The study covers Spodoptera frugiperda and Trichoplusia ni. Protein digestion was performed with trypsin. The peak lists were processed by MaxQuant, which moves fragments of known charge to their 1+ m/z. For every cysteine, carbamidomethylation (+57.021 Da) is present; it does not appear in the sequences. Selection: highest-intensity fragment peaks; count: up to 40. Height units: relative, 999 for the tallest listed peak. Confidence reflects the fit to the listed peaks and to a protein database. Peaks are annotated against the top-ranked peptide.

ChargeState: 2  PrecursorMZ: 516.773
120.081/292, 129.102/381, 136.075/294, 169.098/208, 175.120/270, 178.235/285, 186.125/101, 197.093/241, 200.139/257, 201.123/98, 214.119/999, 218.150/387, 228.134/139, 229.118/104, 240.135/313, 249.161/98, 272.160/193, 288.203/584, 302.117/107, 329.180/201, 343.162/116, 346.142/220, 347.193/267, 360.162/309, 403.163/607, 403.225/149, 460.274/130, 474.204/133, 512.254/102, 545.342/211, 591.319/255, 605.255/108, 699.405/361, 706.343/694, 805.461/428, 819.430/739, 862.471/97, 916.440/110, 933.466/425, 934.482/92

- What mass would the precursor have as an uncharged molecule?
  1031.531 Da, the result of (m/z minus 1.00728) times 2.

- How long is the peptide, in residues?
  9 amino acid residues.

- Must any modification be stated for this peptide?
  None to report.

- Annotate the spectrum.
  {"218.150": "y2", "347.193": "y3", "460.274": "y4", "591.319": "y5", "706.343": "y6", "819.430": "y7", "933.466": "y8", "214.119": "b2", "200.139": "y2-H2O", "201.123": "y2-NH3", "329.180": "y3-H2O", "916.440": "y8-NH3", "197.093": "b2-NH3", "186.125": "a2", "228.134": "int NI", "229.118": "int ID", "343.162": "int NID", "360.162": "int IDM", "474.204": "int NIDM"}

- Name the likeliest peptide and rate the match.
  {"VNIDMIEKA": "99%"}

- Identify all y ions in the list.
  y2, y3, y4, y5, y6, y7 and y8.